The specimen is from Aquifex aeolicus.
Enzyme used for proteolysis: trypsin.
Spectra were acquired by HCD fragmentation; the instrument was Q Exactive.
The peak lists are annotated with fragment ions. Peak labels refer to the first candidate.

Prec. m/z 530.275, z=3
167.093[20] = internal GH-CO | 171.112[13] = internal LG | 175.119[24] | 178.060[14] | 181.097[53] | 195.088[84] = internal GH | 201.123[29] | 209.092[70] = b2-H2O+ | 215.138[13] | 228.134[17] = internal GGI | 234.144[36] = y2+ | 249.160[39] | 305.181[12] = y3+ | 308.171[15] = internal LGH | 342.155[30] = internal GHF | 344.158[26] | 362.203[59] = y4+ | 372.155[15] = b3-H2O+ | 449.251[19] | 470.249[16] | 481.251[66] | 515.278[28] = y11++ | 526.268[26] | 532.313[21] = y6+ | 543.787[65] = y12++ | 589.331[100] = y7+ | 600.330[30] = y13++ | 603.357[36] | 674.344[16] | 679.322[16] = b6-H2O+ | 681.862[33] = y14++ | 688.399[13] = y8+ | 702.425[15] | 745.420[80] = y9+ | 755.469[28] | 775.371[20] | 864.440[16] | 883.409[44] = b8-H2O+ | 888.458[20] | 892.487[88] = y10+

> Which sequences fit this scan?
EPYLGHFGVGGIGASK - 99%

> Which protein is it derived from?
Sulfide-quinone reductase (sqr, O67931), residues 188 to 203.